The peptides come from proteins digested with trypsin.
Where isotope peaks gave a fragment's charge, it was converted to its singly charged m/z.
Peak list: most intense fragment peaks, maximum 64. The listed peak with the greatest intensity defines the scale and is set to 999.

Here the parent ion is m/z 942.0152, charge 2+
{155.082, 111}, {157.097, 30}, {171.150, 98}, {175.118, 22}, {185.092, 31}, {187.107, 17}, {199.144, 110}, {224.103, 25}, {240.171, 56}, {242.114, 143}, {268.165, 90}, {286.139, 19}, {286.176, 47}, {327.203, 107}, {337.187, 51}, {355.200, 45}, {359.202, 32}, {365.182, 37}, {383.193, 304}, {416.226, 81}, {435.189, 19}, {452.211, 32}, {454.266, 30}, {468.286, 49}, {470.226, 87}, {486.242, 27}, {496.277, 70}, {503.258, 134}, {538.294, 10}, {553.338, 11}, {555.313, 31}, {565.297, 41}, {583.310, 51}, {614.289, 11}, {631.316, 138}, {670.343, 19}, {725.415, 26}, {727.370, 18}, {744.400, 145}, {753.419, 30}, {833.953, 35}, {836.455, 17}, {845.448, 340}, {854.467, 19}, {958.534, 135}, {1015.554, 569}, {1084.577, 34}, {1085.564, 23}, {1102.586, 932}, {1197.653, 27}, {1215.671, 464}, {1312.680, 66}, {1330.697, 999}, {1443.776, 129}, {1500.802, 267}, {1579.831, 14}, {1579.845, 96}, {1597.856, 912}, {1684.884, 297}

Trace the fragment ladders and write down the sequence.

The neutral mass is 1882.016 Da for the 2+ precursor at m/z 942.0152.

The y series goes from the C-terminus, and its starting value is water plus a proton (19.018):
y1 175.118: +156.100 = R
y3 359.202: +184.084 = tentatively P + S, order unknown
y4 416.226: +57.024 = G
y5 503.258: +87.032 = S
y6 631.316: +128.058 = Q
y7 744.400: +113.084 = L/I
y8 845.448: +101.048 = T
y9 958.534: +113.086 = L/I
y10 1015.554: +57.020 = G
y11 1102.586: +87.032 = S
y12 1215.671: +113.085 = L/I
y13 1330.697: +115.026 = D
y14 1443.776: +113.079 = L/I
y15 1500.802: +57.026 = G
y16 1597.856: +97.054 = P
y17 1684.884: +87.028 = S
Remainder from the last y ion to MH+: 198.14 = a mass that would fit V + V

Start at 1.007 (a proton) and follow the b series from the N-terminus:
b2 199.144: +198.137 = a mass that would fit V + V
b3 286.176: +87.032 = S
b ion 553.338: +267.162 = a gap that this step does not resolve

Partial sequence: [198.137]SPGLDLSGLTLQSG[184.084]R. Read L as L or I.

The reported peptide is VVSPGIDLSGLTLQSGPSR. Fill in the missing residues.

VV accounts for the 198.137 gap (calc. 198.137).
PS accounts for the 184.084 gap (calc. 184.085).
The whole peptide comes to 1882.016 Da, against 1882.016 measured.

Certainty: 99%
Labelled peaks: int(PG) 155.082, int(SP-CO) 157.097, a_2 171.150, y_1 175.118, int(SP) 185.092, int(VS) 187.107, b_2 199.144, int(SPG-H2O) 224.103, int(SPG) 242.114, b_3-H2O 268.165, int(GID) 286.139, b_3 286.176, int(SPGI) 355.200, y_3 359.202, int(PGID) 383.193, y_4 416.226, int(PGIDL) 496.277, y_5 503.258, b_6 553.338, int(PGIDLS) 583.310, y_6-NH3 614.289, y_6 631.316, y_7-NH3 727.370, y_7 744.400, y_8 845.448, y_9 958.534, y_10 1015.554, y_11-H2O 1084.577, y_11-NH3 1085.564, y_11 1102.586, y_12-H2O 1197.653, y_12 1215.671, y_13-H2O 1312.680, y_13 1330.697, y_14 1443.776, y_15 1500.802, y_16-H2O 1579.845, y_16 1597.856, y_17 1684.884